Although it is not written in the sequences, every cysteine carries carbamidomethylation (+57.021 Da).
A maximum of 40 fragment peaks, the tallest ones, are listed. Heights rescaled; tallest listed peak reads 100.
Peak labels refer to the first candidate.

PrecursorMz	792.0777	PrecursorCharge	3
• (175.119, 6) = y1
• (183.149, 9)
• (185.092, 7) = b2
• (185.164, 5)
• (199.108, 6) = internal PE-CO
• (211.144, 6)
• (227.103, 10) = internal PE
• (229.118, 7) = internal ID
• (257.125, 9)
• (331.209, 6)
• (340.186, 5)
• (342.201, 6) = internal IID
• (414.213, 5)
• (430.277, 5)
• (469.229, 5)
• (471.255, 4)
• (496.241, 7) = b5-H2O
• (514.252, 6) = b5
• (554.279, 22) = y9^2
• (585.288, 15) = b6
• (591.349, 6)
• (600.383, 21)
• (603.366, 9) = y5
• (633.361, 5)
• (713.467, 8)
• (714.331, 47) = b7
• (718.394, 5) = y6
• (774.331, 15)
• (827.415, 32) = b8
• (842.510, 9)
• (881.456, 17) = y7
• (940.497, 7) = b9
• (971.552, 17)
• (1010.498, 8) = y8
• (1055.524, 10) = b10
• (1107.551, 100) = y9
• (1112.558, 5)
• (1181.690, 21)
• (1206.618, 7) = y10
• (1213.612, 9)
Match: (+26.02)-TGLSEAEIIDIVPEYDAIMLR [very likely, 85%]
Calculated mass: 2373.2138 Da; Precursor mass error: -1.0 ppm; Matched intensity: 65%; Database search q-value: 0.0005; Order taken from the database: T1-G2, L3-E5, A17-L20

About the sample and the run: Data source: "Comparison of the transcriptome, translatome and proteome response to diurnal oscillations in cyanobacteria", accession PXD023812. Sample origin: Synechocystis sp. PCC 6803 substr. GT-I. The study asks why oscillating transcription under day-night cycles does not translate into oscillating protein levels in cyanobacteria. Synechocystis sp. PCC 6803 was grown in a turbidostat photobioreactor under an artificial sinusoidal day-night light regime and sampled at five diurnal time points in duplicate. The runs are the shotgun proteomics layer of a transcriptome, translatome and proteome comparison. Sample conditions: strain: PCC 6803 substrain GT-I; material: cells; medium: BG-11; setting: turbidostat photobioreactor, artificial day-night light regime, 7% CO2. Protein digestion was performed with trypsin. Run on Q Exactive HF, fragmented with HCD.